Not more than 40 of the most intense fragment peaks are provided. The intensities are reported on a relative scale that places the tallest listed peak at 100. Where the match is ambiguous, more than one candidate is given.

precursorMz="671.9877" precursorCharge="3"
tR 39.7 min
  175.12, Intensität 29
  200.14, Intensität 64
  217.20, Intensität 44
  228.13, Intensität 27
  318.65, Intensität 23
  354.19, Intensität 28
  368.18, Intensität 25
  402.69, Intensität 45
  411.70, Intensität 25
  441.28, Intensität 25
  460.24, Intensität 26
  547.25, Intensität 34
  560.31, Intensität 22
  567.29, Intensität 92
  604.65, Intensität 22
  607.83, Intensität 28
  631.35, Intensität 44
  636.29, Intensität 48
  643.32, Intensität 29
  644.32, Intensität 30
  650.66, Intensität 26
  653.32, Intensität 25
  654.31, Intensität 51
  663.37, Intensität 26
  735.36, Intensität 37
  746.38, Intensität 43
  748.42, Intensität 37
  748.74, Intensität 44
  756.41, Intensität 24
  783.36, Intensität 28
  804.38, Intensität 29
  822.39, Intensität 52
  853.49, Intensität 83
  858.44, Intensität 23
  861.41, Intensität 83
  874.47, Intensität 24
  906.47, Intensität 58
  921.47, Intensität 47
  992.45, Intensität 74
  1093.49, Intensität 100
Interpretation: M(+15.99)GRFQVSVTMDDAQKER - 0.99
Mods: oxidation on M1
Theoretical neutral mass: 2012.9408 Da
Cleavages seen: 10 of 16
Source protein: Serine/threonine-protein kinase WNK1 (Wnk1, P83741)
Residues: 1852-1868
Protein's organism: Mus musculus
Measured neutral mass: 2012.941 Da
Identified fragments: 175.12: y1, 200.14: QV-28 internal, 228.13: QV internal, 318.65: b5^2+, 368.18: b6^2+, 402.69: b7-18^2+, 411.70: b7^2+, 547.25: y9^2+, 560.31: y4, 631.35: y5, 636.29: b5, 650.66: precursor-64^3+, 735.36: b6, 746.38: y6, 804.38: b7-18, 822.39: b7, 861.41: y7, 921.47: b8, 992.45: y8, 1093.49: y9

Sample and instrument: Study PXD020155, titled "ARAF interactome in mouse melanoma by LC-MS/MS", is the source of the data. The sample material stems from Mus musculus. Experimental condition: strain: NRAS-mutated mouse melanoma cells; material: cultured melanoma cells; medium: HAM F-12 with 10% fetal bovine serum; extract: anti-ARAF immunoprecipitation, on-bead tryptic digest. The protease here was trypsin. Data were collected with HCD fragmentation on Q Exactive HF-X.